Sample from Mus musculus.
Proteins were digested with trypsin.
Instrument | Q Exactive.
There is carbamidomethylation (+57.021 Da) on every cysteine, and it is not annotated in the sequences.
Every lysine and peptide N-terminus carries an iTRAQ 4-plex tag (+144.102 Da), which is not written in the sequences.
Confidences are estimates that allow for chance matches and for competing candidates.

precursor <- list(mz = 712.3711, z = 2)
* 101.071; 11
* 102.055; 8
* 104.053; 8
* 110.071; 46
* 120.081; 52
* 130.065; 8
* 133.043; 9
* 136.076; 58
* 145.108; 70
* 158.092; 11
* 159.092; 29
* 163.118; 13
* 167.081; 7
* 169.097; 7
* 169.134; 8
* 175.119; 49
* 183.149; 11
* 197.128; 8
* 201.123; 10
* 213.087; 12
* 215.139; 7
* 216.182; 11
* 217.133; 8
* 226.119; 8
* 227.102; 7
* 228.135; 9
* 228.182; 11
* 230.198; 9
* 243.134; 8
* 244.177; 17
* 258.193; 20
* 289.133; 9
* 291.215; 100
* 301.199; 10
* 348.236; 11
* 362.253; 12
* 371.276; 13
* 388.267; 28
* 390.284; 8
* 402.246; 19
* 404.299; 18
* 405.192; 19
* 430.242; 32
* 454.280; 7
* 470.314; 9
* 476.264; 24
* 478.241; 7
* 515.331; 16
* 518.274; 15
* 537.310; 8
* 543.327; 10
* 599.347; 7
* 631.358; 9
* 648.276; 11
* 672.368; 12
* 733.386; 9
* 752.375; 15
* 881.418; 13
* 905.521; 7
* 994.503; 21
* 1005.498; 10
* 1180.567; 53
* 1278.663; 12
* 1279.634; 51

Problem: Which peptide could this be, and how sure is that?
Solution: VGEIEFEGLMR (prob. 0.99)

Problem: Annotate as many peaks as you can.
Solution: Imm-E = 102.055, Imm-M = 104.053, Imm-F = 120.081, whole tag = 145.108, y1-NH3 = 158.092, y1 = 175.119, a1 = 216.182, b1 = 244.177, y2-NH3 = 289.133, b2 = 301.199, a3 = 402.246, b3 = 430.242, y4 = 476.264, a4 = 515.331, b4 = 543.327, b5 = 672.368, y6 = 752.375, y7 = 881.418, y8 = 994.503, b8 = 1005.498, y10 = 1180.567

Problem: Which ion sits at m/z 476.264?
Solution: Identity of m/z 476.264: y4 - the last 4 residues (GLMR), charge 1+.